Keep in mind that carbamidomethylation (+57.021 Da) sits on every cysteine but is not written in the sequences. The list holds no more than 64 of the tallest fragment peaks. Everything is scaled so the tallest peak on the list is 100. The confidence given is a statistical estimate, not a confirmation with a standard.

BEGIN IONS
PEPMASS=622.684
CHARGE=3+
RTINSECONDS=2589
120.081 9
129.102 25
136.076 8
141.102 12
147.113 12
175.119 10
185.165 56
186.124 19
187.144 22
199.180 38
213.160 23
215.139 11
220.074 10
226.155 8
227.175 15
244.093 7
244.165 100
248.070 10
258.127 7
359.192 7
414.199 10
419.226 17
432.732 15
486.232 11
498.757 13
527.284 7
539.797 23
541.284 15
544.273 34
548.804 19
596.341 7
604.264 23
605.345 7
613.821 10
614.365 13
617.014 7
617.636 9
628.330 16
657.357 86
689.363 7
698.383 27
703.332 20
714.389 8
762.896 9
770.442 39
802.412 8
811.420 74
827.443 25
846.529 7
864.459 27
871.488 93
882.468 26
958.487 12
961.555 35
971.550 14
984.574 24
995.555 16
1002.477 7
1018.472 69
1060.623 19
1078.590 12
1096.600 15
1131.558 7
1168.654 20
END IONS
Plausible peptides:
#1 VLNEKNPSITLINADPK: 99%
PTMs: none | Chemical formula: C82H140N22O27 | Calculated monoisotopic mass: 1865.0258 Da | Bonds covered: 10 of 16 | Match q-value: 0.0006 | Precursor neutral mass: 1865.030 Da | Order not shown by the fragments: V1-L2, N3-N6, P7-S8, N13-A14
Ions assigned:
- y1, 147.113
- y2, 244.165
- y3, 359.192
- y5, 544.273
- y6, 657.357
- y7, 770.442
- y8, 871.488
- y9, 984.574
- y11, 1168.654
- y15^2, 827.443
- b2, 213.160
- b6, 698.383
- b8, 882.468
- b9, 995.555
- b10, 1096.600
- b10^2, 548.804
- b11^2, 605.345
- y1-H2O, 129.102
- y2-H2O, 226.155
- b8-H2O, 864.459
- b8-H2O^2, 432.732
- b10-H2O, 1078.590
- b10-H2O^2, 539.797
- b11-H2O^2, 596.341
- a2, 185.165
- IT-CO internal, 187.144
- LI-CO internal, 199.180
- IT internal, 215.139
- LI internal, 227.175
- NE internal, 244.093
- INAD internal, 414.199
- NEKN internal, 486.232

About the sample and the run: Digestion of the proteins employed trypsin. Spectrometer: Orbitrap Ascend.